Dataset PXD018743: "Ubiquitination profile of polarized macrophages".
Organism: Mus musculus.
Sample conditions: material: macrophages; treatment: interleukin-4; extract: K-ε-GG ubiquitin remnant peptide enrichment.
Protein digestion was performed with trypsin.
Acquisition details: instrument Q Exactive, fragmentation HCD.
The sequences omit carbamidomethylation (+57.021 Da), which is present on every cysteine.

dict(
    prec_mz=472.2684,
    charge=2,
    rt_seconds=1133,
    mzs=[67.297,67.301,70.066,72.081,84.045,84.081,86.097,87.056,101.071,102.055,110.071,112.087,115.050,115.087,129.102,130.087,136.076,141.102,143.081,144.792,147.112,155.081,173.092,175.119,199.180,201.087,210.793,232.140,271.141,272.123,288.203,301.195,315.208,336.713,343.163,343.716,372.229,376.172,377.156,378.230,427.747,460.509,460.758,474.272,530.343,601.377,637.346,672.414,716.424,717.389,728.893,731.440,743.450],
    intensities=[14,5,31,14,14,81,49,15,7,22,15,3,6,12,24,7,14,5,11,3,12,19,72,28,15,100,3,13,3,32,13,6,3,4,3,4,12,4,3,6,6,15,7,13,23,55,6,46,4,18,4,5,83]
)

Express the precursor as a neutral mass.
942.522 Da, which is the difference m/z − 1.00728 multiplied by 2.

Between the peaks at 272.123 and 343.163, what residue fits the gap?
The two peaks differ by 71.040; this matches alanine (A), residue mass 71.037.

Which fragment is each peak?
immonium E-H2O (84.05); immonium L/I (86.10); immonium E (102.06); immonium R-NH3 (112.09); AA-CO internal (115.09); AA internal (143.08); a2 (173.09); y1 (175.12); b2 (201.09); b3 (272.12); y2 (288.20); y4++ (301.20); y5++ (336.71); b4 (343.16); y6++ (372.23); y7-H2O++ (427.75); y3 (530.34); y4 (601.38); y5 (672.41); y6 (743.45)

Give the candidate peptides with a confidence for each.
* AEAAAK(gg)IR (99%)

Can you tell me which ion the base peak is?
Ion b2 is the peak at m/z 201.087: the first 2 residues (AE), charge 1+.

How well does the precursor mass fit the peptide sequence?
The m/z calculates to 472.2696, so the error is -2.6 ppm.

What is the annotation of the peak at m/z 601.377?
Ion: y4. m/z: 601.377. Corresponds to the last 4 residues (AKIR), charge 1+.